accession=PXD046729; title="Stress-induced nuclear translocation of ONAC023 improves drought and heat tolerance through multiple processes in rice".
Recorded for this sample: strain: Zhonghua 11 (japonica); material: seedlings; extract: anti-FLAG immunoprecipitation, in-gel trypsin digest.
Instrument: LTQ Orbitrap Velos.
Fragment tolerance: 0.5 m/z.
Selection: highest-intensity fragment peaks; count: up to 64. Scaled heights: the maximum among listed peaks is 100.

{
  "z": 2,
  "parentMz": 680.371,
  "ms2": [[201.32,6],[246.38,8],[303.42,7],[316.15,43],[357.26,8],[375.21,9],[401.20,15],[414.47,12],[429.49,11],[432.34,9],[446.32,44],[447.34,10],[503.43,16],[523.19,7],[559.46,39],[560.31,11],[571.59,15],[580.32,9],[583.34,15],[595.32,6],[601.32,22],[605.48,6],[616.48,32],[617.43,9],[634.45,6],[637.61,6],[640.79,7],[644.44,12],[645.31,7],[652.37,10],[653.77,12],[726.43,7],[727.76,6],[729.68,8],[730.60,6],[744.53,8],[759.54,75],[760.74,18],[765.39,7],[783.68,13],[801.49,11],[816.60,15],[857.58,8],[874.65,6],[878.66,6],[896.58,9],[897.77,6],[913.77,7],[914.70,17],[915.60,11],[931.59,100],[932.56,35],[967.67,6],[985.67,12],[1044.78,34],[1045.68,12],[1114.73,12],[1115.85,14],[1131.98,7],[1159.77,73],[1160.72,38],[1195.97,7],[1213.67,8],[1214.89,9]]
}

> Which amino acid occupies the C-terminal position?
K = lysine.

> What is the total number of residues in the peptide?
Length: 12 residues.

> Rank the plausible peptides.
* KT(+79.97)HIPSGLVSLK - 0.98

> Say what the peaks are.
m/z 401.20: y8 2+ or b7 2+
m/z 446.32: y4
m/z 559.46: y5
m/z 616.48: y6
m/z 617.43: y6 isotope
m/z 726.43: b6-H2O
m/z 744.53: b6
m/z 801.49: b7
m/z 816.60: b8-H3PO4
m/z 896.58: b8-H2O or y9-NH3
m/z 913.77: y9
m/z 914.70: b8
m/z 1115.85: b11-H3PO4
m/z 1213.67: b11